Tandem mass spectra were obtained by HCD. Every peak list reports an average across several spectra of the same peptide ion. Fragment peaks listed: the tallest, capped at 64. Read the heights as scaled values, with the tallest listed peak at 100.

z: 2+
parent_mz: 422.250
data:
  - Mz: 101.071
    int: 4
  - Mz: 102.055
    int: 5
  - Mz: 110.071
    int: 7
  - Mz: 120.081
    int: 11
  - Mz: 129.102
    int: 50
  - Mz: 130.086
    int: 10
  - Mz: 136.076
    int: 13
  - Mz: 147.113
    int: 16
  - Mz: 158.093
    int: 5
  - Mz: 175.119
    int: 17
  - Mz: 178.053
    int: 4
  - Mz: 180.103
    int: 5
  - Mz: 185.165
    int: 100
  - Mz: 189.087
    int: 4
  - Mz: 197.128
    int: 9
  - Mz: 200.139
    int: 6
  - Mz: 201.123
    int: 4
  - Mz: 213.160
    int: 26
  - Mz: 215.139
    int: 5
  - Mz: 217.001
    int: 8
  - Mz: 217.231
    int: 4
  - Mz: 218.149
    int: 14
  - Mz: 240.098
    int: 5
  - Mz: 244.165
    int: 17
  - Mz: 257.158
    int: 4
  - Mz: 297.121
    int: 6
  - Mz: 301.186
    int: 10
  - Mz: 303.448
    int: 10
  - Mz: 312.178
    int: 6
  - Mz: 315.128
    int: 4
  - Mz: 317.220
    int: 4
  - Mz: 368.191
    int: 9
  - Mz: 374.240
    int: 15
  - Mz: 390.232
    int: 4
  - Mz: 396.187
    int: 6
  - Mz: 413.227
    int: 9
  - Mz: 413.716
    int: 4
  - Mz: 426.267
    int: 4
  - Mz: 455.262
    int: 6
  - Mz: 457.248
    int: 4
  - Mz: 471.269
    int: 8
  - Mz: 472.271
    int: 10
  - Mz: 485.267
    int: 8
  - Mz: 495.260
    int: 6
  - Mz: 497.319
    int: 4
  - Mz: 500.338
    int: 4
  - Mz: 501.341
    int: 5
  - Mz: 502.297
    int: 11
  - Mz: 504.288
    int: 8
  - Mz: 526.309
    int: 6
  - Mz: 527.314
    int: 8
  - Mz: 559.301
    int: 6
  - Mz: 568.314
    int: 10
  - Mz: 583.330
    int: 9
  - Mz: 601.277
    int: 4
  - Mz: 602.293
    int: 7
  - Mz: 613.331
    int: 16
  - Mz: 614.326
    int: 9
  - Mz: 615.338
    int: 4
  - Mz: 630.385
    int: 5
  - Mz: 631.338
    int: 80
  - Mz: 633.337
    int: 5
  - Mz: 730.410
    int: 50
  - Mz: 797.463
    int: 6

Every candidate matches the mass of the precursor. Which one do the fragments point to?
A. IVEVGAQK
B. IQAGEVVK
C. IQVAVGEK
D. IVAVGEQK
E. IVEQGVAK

IVEQGVAK, candidate E. Counting the matched b and y ions gives 5 for A, 2 for B, 2 for C, 4 for D and 8 for E.

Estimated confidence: confident, 99%
Explained peaks:
147.11 y1
218.15 y2
317.22 y3
374.24 y4
502.30 y5
631.34 y6
730.41 y7
213.16 b2
129.10 y1-H2O
130.09 y1-NH3
200.14 y2-H2O
201.12 y2-NH3
485.27 y5-NH3
613.33 y6-H2O
185.17 a2
297.12 int(EQG-H2O)
315.13 int(EQG)
101.07 immonium Q
102.06 immonium E
614.33 y6-H2O M+1
615.34 y6-H2O M+2